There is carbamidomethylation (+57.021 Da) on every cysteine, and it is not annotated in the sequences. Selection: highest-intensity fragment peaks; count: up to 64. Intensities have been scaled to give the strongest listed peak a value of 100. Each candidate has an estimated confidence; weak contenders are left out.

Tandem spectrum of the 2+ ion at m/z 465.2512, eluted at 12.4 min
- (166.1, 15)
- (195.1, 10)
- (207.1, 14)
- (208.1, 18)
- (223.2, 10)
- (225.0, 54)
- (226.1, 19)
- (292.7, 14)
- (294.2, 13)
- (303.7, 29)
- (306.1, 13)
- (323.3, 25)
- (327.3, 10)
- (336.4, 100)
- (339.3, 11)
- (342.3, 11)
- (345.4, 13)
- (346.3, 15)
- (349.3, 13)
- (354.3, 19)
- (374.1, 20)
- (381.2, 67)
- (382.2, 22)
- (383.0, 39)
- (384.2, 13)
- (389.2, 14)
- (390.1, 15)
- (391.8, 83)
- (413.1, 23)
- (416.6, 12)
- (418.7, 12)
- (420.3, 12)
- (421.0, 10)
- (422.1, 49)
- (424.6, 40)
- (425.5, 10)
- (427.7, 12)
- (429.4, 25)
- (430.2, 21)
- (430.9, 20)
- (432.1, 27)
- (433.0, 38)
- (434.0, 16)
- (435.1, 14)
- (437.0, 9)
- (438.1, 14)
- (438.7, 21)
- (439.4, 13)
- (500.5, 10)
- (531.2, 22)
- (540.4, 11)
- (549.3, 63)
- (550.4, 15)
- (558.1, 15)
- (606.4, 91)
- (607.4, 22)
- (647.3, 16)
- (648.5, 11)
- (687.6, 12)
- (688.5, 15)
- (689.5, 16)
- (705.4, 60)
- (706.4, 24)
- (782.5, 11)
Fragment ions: 166.1 (y1) | 223.2 (y2) | 549.3 (y5) | 705.4 (y6) | 422.1 (y7^2) | 225.0 (b2) | 381.2 (b3) | 606.4 (b5) | 383.0 (b7^2) | 306.1 (y3-H2O) | 207.1 (b2-H2O) | 382.2 (b3 iso1) | 550.4 (y5 iso1) | 607.4 (b5 iso1) | 706.4 (y6 iso1)
Candidates, best first: {"SHRPKTGF": 0.99}
Mods: none | Formula: C41H64N14O11 | Monoisotopic mass: 928.4879 Da | Error: -0.1 ppm | Bonds covered: 6 of 7 | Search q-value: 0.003 | Residues whose order the peaks leave open: P4-K5

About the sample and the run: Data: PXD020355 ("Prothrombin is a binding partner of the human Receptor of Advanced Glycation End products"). Derived from Homo sapiens. Conditions of this sample: material: plasma; extract: pull-down eluate, SDS-PAGE gel band, trypsin and chymotrypsin in-gel digest; fraction: gel spot 35. enzyme=chymotrypsin. Acquisition: CID on LTQ Orbitrap. Fragment masses are of low resolution, good to about 0.5 m/z.